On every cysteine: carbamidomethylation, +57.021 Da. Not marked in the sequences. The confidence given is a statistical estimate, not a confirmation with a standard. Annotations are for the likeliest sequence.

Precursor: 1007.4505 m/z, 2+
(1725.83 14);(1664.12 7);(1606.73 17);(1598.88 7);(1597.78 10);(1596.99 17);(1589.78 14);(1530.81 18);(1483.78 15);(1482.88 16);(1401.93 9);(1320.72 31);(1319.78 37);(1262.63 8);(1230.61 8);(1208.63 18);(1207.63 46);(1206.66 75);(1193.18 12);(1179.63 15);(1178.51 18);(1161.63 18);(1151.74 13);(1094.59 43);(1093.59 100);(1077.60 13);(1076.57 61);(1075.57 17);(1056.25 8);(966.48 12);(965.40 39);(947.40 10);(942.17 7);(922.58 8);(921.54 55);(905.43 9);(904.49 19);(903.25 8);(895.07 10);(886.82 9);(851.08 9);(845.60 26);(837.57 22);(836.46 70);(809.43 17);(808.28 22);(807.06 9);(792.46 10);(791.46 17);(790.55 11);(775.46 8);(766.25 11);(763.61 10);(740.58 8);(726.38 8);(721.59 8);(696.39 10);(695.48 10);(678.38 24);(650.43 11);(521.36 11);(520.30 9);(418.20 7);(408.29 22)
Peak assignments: 408.29 [y3 +TCK], 521.36 [y4 +I], 650.43 [y5 +E], 836.46 [y7 +GE], 965.40 [y8 +E], 1093.59 [y9 +Q], 1206.66 [y10 +I], 1319.78 [y11 +L], 1482.88 [y12 +Y], 1596.99 [y13 +N], 1725.83 [y14 +E], 418.20 [b3 +CQE], 695.48 [b5 +NY], 808.28 [b6 +L], 921.54 [b7 +I], 1178.51 [b9 +QE], 1606.73 [b13], 1075.57 [y9-H2O], 1076.57 [y9-NH3], 678.38 [b5-NH3], 791.46 [b6-NH3], 904.49 [b7-NH3], 1161.63 [b9-NH3], 1589.78 [b13-NH3], 792.46 [b6-NH3 iso1], 837.57 [y7 iso1], 905.43 [b7-NH3 iso1], 922.58 [b7 iso1], 966.48 [y8 iso1], 1077.60 [y9-NH3 iso1], 1094.59 [y9 iso1], 1179.63 [b9 iso1], 1207.63 [y10 iso1], 1320.72 [y11 iso1], 1483.78 [y12 iso1]
Peptide: CQENYLIQEGEEITCK - 99%
Modified residues: only the fixed ones
Calculated monoisotopic mass: 2012.8819 Da
Error: +2.2 ppm
Bond coverage: 11 of 15
From protein: Complement factor H (CFH, P08603)
Precursor neutral mass: 2012.886 Da
Termini: one end was not made by the enzyme

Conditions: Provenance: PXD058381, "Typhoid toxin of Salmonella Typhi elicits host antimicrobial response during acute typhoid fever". Sample from Homo sapiens. Sample conditions: material: blood plasma, immunodepleted of 14 abundant proteins. The peptides come from proteins digested with trypsin. Fragmentation by CID; spectra measured on LTQ Orbitrap Elite. Fragment m/z values are accurate only to about 0.5.